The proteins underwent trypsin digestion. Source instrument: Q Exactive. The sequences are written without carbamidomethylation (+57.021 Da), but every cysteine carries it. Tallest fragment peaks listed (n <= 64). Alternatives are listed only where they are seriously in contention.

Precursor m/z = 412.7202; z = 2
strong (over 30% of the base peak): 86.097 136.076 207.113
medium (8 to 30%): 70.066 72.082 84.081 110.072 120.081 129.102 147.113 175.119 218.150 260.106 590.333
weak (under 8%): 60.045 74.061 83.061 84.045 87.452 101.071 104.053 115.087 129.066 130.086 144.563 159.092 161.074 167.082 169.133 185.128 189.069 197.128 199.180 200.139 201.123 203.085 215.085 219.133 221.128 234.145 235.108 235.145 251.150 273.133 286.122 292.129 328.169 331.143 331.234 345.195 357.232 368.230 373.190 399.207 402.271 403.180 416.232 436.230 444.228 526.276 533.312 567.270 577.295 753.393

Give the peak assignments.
[(147.113, "y1 +K"), (218.150, "y2 +A"), (331.234, "y3 +L"), (402.271, "y4 +A"), (533.312, "y5 +M"), (590.333, "y6 +G"), (753.393, "y7 +Y"), (235.108, "b2 +AY"), (292.129, "b3 +G"), (129.102, "y1-H2O"), (130.086, "y1-NH3"), (200.139, "y2-H2O"), (201.123, "y2-NH3"), (207.113, "a2"), (161.074, "internal GM-CO"), (185.128, "internal AL"), (189.069, "internal GM"), (203.085, "internal MA"), (260.106, "internal GMA"), (373.190, "internal GMAL"), (84.081, "imm. K-NH3"), (86.097, "imm. L/I"), (104.053, "imm. M"), (136.076, "imm. Y")]

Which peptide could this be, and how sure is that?
AYGMALAK [99%]

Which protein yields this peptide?
Transketolase (A0A8C4FFB9), residues 351 to 358; number of other genes with the same peptide: 15.

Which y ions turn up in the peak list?
y1, y2, y3, y4, y5, y6 and y7.